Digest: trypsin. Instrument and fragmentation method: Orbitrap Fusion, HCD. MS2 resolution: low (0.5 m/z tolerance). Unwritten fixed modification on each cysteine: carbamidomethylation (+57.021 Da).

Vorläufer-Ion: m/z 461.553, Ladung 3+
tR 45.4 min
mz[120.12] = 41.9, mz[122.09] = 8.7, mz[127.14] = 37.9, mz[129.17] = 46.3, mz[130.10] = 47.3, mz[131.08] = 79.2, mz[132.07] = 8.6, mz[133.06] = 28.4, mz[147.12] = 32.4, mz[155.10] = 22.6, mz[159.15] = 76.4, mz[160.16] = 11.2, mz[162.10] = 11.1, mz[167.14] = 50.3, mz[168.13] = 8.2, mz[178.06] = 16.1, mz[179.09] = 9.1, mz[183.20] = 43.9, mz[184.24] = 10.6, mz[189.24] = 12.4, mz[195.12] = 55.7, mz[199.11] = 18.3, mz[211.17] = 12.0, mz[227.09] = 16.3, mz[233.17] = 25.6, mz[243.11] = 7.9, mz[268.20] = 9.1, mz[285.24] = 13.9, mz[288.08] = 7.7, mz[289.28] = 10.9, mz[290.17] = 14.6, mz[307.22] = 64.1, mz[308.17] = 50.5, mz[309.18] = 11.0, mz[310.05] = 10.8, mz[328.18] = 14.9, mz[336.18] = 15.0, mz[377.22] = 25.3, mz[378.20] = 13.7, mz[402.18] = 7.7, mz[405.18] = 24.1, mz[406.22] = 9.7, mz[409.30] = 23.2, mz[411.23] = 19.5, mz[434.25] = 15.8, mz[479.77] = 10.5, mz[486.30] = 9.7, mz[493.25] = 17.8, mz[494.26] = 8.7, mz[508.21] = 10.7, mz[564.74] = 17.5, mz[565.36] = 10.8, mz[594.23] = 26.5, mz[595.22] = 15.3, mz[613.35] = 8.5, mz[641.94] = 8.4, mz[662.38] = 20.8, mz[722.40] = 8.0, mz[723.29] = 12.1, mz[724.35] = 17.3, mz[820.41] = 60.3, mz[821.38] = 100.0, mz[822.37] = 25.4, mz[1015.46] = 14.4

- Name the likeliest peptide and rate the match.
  {"TGPLGHPETWCK": 0.99}

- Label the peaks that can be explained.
  147.12 y(1) | 307.22 y(2) | 493.25 y(3) | 594.23 y(4) | 723.29 y(5) | 820.41 y(6) | 129.17 y(1)-H2O | 130.10 y(1)-NH3 | 290.17 y(2)-NH3 | 131.08 a(2)

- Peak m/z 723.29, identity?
  The peak at m/z 723.29 is the ion y(5), which here means the last 5 residues (ETWCK), charge 1+.